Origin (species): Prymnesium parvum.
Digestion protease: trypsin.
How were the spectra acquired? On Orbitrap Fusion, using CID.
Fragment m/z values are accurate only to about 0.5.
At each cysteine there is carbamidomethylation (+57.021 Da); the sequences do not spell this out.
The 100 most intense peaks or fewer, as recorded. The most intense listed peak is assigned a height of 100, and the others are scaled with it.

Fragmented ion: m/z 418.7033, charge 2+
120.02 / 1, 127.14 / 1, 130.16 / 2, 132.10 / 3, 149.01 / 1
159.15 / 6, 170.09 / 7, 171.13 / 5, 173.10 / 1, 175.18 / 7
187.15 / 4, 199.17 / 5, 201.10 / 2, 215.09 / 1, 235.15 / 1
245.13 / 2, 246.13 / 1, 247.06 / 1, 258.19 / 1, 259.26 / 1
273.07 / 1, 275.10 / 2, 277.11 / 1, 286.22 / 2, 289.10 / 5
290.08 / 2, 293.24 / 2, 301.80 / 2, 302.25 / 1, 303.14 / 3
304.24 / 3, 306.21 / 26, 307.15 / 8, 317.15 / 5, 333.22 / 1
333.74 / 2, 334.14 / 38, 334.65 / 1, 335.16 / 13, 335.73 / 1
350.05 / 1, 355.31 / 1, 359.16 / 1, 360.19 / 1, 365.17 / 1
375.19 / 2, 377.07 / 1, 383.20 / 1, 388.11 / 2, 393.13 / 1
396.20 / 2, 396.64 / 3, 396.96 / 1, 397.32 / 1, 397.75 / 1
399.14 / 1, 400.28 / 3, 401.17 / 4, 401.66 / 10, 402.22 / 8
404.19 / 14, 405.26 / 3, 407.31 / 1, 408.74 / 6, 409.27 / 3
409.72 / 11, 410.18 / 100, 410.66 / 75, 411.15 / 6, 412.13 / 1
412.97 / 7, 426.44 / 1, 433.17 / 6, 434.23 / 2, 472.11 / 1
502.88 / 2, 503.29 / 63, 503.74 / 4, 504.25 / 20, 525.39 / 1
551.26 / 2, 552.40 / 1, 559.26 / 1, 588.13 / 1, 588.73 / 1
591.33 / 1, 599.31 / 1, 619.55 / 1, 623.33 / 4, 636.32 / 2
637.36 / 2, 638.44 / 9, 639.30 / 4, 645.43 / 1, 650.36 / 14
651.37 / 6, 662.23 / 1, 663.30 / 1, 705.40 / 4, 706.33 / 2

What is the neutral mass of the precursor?
With 1.00728 as the proton mass, (m/z − 1.00728) × 2 = 835.392 Da.

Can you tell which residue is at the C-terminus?
R (arginine).

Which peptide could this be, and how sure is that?
DAFWAAR
Confidence: 85%

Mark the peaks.
y1 (175.18), y4 (503.29), y5 (650.36), b2 (187.15), b3 (334.14), a3 (306.21), prec-H2O++ (410.18), prec-NH3++ (410.66), y5 iso1 (651.37)

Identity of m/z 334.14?
Peak m/z 334.14 -> b3: the first 3 residues (DAF), charge 1+.